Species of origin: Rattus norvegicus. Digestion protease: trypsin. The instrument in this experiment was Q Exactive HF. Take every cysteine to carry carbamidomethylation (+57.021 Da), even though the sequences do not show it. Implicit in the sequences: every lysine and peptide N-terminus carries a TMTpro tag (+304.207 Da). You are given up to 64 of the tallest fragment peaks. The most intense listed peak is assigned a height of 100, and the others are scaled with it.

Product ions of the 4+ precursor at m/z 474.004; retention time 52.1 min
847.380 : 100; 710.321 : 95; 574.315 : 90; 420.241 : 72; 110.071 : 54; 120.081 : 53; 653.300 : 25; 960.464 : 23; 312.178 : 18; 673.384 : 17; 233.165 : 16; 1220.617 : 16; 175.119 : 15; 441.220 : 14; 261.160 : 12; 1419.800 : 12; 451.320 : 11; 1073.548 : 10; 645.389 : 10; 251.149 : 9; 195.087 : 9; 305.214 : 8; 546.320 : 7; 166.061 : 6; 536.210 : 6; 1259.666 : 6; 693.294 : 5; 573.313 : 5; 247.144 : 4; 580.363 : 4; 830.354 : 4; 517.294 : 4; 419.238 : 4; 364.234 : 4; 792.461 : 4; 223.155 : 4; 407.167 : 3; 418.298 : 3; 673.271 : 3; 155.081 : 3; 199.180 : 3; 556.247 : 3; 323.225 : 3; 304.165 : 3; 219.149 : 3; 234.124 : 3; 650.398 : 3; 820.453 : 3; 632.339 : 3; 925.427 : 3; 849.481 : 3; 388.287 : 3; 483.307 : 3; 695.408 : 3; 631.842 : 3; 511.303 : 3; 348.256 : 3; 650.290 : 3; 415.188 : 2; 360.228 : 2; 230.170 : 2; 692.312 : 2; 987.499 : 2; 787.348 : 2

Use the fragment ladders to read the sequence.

The precursor has m/z 474.004 and charge 4+, which gives a neutral mass of 1891.987 Da.

y series, C-terminal residue first, counted from water plus a proton (19.018):
y1 175.119: +156.101 = R
y2 312.178: +137.059 = H
y3 441.220: +129.042 = E
y4 556.247: +115.027 = D
y5 653.300: +97.053 = P
y6 710.321: +57.021 = G
y7 847.380: +137.059 = H
y8 960.464: +113.084 = L/I
y9 1073.548: +113.084 = L/I
y10 1220.617: +147.069 = F
Last y ion to MH+: 672.38 = a gap, left open

For the b series, read from the N-terminus and start from a proton (1.007):
b1 420.241: +419.234 = D with the terminal +304.21
b2 517.294: +97.053 = P
b3 574.315: +57.021 = G
b4 673.384: +99.069 = V
b5 820.453: +147.069 = F

DPGVFLIHGPDEHR matches; calculated mass 1891.987 Da. The masses do not tell L from I, so that choice is not read from the ladders.

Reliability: 99%
Fragment annotation: 175.119 (y1) | 312.178 (y2) | 441.220 (y3) | 556.247 (y4) | 653.300 (y5) | 710.321 (y6) | 847.380 (y7) | 960.464 (y8) | 1073.548 (y9) | 1220.617 (y10) | 420.241 (b1) | 517.294 (b2) | 574.315 (b3) | 673.384 (b4) | 820.453 (b5) | 692.312 (y6-18) | 693.294 (y6-17) | 830.354 (y7-17) | 415.188 (y7-18^2) | 546.320 (a3) | 645.389 (a4) | 792.461 (a5) | 155.081 (PG internal) | 195.087 (HG internal) | 219.149 (VF-28 internal) | 223.155 (IH-28 internal) | 233.165 (FL-28 internal) | 247.144 (VF internal) | 251.149 (IH internal) | 261.160 (FL internal) | 304.165 (GVF internal) | 360.228 (VFL internal) | 364.234 (LIH internal) | 407.167 (HGPD internal) | 511.303 (FLIH internal) | 110.071 (imm H) | 120.081 (imm F) | 305.214 (tag ion)